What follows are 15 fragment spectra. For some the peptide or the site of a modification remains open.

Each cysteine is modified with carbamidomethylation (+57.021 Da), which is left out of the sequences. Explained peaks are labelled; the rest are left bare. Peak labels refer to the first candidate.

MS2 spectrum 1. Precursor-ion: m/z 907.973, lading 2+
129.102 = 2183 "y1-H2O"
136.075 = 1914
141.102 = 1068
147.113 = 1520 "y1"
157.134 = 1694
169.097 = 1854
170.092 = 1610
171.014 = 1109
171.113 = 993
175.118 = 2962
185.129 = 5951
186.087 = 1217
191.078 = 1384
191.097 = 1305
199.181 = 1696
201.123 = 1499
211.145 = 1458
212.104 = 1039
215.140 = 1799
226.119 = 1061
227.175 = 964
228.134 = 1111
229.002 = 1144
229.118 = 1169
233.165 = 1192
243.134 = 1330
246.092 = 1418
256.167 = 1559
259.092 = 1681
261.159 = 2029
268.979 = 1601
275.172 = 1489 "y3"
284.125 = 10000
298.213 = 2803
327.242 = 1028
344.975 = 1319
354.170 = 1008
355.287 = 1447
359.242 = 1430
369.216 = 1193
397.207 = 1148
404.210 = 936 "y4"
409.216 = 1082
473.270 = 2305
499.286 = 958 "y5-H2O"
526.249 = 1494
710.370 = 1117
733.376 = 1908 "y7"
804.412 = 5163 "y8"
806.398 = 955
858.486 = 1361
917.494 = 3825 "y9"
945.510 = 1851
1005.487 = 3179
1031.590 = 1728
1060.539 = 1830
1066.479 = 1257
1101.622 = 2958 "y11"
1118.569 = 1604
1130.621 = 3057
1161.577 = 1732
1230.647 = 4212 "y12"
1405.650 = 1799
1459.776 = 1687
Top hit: TSPADIEALLASEIEAGK
Reliability: very likely
Molecular formula: C78H131N19O30

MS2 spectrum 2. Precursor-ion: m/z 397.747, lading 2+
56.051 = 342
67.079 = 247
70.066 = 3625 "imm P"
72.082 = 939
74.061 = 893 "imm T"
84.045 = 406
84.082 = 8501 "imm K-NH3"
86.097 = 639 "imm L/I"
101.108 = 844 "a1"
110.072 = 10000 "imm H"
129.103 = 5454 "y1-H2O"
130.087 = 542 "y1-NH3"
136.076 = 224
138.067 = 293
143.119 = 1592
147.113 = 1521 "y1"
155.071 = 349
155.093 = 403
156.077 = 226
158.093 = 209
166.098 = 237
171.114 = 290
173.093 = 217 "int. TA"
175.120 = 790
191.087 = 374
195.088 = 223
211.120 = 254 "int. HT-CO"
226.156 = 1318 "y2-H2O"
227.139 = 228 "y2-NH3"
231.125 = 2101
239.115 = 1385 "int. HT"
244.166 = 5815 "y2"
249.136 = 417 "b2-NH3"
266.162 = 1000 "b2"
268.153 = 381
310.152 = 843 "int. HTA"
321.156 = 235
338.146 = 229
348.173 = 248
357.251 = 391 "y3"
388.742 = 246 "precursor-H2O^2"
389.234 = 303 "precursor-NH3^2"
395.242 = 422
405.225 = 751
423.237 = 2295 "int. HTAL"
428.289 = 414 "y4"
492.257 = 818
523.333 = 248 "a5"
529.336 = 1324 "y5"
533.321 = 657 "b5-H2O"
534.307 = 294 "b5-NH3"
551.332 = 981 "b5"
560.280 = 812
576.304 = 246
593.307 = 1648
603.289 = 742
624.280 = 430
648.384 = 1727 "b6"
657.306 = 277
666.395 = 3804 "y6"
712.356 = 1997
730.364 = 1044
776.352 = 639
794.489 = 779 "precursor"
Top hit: KHTALPK
Reliability: near certain
Molecular formula: C36H63N11O9

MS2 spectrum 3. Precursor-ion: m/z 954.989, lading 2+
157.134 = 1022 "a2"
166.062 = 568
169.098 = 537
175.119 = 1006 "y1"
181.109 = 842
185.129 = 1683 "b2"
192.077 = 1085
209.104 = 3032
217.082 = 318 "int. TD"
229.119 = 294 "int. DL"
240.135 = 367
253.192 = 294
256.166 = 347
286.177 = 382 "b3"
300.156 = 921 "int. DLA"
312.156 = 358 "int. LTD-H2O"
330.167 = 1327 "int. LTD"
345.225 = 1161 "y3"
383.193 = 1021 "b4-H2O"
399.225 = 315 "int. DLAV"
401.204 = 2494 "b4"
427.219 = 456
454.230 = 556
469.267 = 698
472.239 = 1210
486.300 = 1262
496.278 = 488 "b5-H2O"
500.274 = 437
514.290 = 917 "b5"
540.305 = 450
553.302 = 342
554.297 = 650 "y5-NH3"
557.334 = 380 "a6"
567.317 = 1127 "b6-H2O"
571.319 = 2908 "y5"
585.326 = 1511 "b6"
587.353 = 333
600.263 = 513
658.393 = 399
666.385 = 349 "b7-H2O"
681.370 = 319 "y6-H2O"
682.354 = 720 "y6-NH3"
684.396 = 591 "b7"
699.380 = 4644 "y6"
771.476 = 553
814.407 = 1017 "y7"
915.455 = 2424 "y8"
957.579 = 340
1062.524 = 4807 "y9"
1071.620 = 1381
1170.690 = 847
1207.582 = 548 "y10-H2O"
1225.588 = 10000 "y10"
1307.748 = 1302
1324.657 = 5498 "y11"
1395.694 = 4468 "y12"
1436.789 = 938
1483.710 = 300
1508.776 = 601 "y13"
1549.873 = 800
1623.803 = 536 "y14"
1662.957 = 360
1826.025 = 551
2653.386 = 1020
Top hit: ALTDLAVYFTDQPEGIR
Reliability: near certain
Molecular formula: C86H133N21O28

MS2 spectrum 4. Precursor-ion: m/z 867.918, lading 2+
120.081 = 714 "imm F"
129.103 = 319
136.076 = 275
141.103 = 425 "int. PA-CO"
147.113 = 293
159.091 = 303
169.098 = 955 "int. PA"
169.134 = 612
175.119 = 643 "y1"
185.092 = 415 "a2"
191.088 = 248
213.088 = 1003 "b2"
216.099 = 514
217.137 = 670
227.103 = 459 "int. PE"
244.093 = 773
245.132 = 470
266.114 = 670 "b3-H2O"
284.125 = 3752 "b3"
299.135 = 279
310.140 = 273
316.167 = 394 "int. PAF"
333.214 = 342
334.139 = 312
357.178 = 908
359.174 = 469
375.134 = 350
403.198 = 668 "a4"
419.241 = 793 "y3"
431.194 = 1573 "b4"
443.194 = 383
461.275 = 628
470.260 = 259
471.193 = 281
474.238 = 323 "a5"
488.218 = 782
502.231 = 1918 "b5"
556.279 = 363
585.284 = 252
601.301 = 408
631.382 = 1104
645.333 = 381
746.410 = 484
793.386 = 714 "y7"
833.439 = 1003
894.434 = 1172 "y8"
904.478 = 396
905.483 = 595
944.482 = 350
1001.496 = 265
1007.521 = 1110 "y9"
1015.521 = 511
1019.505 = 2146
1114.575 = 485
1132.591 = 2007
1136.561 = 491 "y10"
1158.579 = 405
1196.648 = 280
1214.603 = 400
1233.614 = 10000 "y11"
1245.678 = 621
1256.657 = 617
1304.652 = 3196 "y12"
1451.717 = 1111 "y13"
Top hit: DPAFAPELTGSTEPFR
Reliability: near certain
Molecular formula: C78H115N19O26

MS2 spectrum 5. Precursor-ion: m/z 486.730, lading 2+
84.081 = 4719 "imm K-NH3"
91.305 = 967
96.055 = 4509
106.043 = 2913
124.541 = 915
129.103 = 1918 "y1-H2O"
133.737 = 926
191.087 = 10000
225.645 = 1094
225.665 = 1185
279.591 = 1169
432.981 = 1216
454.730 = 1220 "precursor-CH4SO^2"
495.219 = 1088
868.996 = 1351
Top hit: KSM[Oxidation]QSTM[Oxidation]K
Reliability: toss-up

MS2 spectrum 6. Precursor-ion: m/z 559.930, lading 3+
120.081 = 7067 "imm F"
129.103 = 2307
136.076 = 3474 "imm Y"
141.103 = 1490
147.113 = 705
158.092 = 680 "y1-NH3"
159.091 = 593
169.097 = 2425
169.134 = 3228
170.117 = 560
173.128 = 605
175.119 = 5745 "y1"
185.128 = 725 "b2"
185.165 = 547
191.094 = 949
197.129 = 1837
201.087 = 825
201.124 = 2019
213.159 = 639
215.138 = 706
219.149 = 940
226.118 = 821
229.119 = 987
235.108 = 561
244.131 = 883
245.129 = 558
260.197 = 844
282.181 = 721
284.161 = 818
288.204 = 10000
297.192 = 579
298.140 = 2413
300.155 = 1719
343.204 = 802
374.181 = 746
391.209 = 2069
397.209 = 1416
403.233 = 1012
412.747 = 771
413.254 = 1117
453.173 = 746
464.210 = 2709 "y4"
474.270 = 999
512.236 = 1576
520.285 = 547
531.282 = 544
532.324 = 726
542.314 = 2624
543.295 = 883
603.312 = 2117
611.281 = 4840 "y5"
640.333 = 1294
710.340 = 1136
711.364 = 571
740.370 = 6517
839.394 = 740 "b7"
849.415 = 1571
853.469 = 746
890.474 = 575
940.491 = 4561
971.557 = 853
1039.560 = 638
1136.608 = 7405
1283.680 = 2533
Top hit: LAYQAYEEVFSSDR
Reliability: very likely
Molecular formula: C75H108N18O26

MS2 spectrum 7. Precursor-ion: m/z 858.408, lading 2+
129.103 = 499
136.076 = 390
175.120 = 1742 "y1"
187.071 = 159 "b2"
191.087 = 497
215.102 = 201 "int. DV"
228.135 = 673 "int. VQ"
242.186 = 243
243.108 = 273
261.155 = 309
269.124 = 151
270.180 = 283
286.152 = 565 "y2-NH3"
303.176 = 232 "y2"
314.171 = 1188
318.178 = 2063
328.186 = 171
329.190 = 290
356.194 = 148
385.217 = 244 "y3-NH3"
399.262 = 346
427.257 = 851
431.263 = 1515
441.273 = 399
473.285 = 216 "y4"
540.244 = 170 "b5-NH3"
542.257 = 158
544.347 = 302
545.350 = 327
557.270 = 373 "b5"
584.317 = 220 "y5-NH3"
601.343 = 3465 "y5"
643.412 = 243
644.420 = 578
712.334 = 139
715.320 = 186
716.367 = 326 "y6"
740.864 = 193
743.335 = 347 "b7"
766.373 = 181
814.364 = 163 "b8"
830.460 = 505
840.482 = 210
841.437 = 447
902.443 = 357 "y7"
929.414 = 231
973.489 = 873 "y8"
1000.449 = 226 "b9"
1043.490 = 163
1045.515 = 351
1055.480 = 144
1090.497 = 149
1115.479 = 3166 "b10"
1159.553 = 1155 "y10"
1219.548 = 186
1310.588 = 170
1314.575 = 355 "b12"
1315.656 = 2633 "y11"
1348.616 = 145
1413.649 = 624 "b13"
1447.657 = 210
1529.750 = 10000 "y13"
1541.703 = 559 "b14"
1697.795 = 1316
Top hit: ADVDRGEAWDQAVQR
Reliability: near certain
Molecular formula: C71H110N24O26

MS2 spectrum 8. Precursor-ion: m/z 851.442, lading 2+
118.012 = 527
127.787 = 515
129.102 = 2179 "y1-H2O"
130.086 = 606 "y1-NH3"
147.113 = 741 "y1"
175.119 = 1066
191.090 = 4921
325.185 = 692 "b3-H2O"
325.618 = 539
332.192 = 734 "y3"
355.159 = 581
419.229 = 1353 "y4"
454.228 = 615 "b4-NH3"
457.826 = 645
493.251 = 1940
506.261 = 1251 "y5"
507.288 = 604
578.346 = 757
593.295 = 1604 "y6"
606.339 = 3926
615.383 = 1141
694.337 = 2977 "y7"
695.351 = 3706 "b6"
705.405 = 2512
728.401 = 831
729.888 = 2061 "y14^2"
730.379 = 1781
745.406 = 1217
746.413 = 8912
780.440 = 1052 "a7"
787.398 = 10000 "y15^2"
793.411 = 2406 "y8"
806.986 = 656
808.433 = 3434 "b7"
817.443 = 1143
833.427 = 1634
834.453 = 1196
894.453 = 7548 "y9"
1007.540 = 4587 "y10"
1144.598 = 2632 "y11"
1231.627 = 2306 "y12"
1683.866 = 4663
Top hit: KDVQSHITVTSSSGQK
Reliability: near certain
Molecular formula: C70H120N22O27

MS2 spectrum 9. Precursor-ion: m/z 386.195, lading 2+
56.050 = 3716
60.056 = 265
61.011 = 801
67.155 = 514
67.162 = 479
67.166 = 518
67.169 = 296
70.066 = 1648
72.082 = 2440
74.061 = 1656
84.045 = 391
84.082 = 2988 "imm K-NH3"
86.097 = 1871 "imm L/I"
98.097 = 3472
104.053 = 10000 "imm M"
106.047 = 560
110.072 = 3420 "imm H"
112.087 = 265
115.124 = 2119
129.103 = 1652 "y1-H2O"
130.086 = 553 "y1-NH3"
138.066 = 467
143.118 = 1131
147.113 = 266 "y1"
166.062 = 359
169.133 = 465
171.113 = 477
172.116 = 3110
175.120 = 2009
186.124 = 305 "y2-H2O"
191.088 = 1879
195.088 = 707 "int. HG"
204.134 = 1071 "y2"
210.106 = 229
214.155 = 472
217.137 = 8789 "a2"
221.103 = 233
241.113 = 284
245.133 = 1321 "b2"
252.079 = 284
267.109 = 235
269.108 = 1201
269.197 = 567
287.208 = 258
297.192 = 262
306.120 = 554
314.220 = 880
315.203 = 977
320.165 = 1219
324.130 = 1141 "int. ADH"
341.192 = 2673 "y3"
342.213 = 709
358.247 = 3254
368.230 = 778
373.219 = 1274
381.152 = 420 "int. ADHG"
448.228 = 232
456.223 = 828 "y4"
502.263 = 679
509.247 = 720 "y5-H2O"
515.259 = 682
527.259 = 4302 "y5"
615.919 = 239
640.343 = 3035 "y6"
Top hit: MLADHGK
Reliability: near certain
Molecular formula: C32H54N10O10S

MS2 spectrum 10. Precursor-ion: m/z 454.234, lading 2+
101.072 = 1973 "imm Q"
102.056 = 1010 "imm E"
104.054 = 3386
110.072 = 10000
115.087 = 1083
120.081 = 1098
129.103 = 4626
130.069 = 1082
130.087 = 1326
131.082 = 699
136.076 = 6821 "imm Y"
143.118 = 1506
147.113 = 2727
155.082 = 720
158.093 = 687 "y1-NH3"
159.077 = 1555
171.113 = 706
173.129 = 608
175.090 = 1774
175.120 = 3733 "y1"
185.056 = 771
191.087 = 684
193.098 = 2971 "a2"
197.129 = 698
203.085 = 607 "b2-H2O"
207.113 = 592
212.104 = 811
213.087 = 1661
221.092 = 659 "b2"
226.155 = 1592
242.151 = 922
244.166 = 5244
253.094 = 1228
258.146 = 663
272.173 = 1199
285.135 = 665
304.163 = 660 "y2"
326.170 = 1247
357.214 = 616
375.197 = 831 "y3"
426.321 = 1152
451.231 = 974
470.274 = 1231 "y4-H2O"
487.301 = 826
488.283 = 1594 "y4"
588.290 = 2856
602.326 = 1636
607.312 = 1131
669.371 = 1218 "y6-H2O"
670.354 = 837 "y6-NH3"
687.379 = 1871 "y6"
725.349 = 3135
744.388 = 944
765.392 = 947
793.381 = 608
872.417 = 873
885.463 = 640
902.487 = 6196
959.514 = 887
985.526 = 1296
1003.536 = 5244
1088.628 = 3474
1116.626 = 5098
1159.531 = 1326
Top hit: GYQALAER
Reliability: near certain
Molecular formula: C39H62N12O13

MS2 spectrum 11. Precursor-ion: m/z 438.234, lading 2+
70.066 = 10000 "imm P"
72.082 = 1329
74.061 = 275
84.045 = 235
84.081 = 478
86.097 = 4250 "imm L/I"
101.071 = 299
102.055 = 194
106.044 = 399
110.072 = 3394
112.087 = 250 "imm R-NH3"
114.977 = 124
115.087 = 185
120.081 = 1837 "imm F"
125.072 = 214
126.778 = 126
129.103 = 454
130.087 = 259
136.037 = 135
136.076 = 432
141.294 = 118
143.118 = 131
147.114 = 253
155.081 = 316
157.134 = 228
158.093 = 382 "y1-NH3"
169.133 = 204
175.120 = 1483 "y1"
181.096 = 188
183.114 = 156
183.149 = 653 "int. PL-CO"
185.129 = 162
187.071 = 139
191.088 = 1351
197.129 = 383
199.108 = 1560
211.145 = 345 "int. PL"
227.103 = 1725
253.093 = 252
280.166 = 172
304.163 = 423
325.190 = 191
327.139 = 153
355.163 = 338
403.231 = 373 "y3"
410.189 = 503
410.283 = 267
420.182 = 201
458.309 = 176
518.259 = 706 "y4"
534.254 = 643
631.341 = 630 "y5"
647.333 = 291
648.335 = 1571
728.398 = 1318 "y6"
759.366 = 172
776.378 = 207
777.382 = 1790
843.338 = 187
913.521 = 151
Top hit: FPLDLDR
Reliability: near certain
Molecular formula: C40H62N10O12

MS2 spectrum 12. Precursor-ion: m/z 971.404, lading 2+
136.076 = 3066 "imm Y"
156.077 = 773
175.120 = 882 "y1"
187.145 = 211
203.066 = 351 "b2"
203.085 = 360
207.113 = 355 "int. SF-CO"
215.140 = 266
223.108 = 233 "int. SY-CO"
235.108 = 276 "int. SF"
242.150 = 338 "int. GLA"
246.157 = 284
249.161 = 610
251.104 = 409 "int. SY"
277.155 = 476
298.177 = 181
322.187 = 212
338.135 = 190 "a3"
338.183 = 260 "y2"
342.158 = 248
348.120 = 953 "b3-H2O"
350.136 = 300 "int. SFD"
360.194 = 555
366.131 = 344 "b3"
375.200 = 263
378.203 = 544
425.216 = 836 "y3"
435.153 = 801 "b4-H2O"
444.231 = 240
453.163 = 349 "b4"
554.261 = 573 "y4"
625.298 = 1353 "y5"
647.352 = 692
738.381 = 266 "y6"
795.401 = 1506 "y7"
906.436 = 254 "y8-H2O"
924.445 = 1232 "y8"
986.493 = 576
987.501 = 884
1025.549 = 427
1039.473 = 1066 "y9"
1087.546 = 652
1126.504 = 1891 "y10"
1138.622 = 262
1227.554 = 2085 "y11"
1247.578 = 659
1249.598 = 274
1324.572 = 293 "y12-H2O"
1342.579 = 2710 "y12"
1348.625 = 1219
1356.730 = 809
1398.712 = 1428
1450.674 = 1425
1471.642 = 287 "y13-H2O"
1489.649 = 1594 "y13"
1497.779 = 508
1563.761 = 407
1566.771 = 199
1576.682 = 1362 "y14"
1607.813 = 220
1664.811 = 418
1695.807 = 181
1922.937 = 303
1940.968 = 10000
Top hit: DSYSFDTSDEGLAESYR
Reliability: near certain
Molecular formula: C82H116N20O35

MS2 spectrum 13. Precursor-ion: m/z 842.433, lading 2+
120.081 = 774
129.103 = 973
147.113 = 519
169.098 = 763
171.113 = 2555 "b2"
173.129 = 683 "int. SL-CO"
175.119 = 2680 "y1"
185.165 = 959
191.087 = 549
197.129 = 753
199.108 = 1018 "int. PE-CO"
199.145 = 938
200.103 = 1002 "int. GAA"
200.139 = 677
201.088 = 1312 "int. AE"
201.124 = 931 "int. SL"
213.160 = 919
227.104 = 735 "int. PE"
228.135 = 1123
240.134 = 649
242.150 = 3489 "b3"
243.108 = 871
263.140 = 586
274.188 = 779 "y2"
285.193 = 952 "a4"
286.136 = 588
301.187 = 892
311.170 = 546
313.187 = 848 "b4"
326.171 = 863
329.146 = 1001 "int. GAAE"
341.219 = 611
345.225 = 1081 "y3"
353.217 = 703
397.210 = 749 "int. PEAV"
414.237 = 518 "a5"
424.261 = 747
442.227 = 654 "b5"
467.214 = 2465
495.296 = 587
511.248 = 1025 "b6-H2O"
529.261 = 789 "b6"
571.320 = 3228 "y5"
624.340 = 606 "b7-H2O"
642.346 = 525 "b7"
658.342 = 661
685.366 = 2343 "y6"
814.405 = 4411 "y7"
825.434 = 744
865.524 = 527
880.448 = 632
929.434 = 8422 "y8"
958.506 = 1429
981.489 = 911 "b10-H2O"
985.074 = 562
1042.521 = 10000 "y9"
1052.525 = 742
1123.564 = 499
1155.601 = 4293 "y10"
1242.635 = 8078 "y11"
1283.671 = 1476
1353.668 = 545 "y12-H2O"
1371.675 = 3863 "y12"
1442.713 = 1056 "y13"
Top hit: LGAAESLLDENPEAVR
Reliability: near certain
Molecular formula: C71H118N20O27

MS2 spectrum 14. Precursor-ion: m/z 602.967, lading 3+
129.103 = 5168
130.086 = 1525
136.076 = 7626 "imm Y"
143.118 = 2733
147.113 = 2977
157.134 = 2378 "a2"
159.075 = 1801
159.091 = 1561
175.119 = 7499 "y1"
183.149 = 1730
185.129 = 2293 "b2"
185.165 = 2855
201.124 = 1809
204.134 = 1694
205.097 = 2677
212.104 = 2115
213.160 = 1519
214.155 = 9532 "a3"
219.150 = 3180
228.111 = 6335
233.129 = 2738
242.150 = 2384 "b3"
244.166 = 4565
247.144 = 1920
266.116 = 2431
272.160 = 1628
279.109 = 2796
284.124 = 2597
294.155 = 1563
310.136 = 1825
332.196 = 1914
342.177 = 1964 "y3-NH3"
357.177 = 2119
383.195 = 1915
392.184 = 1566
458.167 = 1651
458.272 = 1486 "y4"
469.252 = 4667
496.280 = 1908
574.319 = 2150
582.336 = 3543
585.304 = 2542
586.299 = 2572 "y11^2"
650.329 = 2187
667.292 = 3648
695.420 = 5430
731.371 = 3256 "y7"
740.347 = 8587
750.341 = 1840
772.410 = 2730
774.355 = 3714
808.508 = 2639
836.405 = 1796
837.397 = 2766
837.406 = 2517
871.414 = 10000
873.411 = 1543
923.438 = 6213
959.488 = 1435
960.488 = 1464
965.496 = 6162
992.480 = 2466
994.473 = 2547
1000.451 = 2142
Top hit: ALGYSGSPETLDSAVSPR
Reliability: very likely
Molecular formula: C77H123N21O29

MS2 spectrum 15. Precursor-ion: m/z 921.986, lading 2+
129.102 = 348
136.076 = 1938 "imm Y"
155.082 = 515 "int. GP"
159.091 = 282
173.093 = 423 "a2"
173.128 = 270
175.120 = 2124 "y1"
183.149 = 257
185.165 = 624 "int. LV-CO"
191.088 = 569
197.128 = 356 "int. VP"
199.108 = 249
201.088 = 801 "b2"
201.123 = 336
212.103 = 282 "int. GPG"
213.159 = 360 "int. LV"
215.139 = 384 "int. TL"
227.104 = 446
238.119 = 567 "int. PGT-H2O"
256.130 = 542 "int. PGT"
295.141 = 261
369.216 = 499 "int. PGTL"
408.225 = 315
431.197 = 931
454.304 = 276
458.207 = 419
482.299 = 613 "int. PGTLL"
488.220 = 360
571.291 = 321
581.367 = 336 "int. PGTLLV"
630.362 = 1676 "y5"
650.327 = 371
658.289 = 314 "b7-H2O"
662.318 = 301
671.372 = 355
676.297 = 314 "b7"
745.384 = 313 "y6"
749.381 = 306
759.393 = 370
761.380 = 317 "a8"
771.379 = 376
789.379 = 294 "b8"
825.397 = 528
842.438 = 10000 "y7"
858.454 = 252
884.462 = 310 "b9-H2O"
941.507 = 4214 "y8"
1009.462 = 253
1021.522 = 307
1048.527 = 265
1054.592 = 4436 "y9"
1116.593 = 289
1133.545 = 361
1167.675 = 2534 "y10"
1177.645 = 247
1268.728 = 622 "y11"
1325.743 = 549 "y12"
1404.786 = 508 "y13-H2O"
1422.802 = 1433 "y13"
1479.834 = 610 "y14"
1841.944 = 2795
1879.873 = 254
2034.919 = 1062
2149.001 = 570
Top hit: AEYGPGTLLVPDQLVDR
Reliability: near certain
Molecular formula: C82H131N21O27

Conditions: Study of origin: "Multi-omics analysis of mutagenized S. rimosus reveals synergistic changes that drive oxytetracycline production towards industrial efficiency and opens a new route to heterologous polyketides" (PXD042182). In terms of species, the sample is from Streptomyces rimosus subsp. rimosus. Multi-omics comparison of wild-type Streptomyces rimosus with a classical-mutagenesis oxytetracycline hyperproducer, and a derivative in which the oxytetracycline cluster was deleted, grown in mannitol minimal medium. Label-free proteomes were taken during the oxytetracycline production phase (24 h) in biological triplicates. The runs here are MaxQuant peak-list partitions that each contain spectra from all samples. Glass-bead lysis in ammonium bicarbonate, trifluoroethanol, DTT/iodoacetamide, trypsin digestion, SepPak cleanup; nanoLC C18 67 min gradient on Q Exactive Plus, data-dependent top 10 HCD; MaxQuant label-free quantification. Proteins were subjected to digestion with trypsin. Processing: isotope clusters collapsed and converted to charge 1; other peaks left as measured.